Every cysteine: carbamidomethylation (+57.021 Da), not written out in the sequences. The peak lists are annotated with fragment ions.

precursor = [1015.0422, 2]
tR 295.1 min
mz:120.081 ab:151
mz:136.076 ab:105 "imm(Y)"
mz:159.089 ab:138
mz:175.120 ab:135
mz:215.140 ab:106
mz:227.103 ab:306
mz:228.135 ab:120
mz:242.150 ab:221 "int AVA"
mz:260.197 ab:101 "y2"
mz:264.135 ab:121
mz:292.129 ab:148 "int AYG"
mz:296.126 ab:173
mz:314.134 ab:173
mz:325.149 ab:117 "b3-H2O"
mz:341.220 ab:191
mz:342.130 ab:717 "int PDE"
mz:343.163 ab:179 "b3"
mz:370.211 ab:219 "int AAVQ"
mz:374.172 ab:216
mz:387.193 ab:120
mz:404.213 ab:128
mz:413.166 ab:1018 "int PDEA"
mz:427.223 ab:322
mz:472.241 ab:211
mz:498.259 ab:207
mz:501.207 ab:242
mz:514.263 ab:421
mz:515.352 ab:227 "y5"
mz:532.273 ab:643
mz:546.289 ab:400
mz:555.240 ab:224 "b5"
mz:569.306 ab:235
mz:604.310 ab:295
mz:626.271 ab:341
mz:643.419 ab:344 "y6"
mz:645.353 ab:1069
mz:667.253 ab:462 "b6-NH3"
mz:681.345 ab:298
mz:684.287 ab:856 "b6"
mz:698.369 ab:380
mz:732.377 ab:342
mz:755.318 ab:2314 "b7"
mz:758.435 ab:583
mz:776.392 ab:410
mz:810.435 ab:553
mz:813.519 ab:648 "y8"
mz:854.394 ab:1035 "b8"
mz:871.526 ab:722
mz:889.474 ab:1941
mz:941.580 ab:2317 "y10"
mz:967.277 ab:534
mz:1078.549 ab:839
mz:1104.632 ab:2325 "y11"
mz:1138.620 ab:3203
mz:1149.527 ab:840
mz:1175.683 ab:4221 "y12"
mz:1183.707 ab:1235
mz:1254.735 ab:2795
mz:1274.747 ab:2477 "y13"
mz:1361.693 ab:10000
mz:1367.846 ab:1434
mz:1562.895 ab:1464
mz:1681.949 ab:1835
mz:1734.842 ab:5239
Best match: [+27.9949]-SINPDEAVAYGAAVQAAILK
Posterior probability: 0.85
Mods: formylation on the N-terminus | Elemental formula: C90H145N23O30 | Calculated monoisotopic mass: 2028.0528 Da | Precursor mass error: +8.4 ppm | Backbone bonds with an ion: 11 of 19 | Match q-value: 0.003 | Protein match: Heat shock protein 70, putative (BN1205_021100, A0A0F7V4M1) | Organism: Toxoplasma gondii | Measured neutral mass: 2028.070 Da

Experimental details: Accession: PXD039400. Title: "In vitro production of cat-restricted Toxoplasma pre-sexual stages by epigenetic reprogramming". Organisms in this study: Homo sapiens and Toxoplasma gondii RH. Sample conditions: strain: RH AP2XII-1 mAID / AP2XI-2 mAID; material: infected human foreskin fibroblast cells; genotype: AP2XII-1 and AP2XI-2 conditional double knockdown (auxin-inducible degron); treatment: indole-3-acetic acid (AP2 depletion); time: 48 h; medium: DMEM with 10% fetal bovine serum. Digestion: trypsin. The spectra were recorded on Q Exactive HF.